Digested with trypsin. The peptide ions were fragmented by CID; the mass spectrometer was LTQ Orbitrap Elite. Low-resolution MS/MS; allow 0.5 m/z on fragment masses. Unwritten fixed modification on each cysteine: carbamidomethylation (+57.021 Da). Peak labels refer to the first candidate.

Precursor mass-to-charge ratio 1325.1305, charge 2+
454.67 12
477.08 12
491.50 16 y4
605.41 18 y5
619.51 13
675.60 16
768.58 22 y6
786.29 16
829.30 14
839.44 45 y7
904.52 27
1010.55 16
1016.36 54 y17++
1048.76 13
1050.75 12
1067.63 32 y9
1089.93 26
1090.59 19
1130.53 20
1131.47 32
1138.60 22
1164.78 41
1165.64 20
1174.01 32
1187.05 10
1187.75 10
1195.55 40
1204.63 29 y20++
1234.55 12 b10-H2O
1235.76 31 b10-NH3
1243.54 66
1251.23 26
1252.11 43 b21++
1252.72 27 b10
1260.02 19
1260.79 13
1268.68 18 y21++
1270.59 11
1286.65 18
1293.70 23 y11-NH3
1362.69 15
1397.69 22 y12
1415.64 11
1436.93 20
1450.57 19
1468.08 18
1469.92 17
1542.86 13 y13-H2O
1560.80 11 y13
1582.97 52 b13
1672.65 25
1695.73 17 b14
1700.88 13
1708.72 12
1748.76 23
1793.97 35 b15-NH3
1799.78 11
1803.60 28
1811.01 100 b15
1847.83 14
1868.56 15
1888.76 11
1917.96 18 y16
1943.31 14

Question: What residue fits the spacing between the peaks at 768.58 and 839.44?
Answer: The interval measures 70.86 and matches alanine (A), residue mass 71.04.

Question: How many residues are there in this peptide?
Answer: The peptide has 22 residues.

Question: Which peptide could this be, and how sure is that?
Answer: LKTQFNNNEYSQDLDAYNTKDK
Reliability: 99%

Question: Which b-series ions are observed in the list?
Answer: b10, b13, b14, b15 and b21.

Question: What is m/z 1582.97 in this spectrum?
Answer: The ion observed at m/z 1582.97 is b13. It represents the first 13 residues (LKTQFNNNEYSQD), charge 1+.

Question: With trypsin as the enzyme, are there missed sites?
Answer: Missed cleavages: 2; C-terminal to K2 and K20.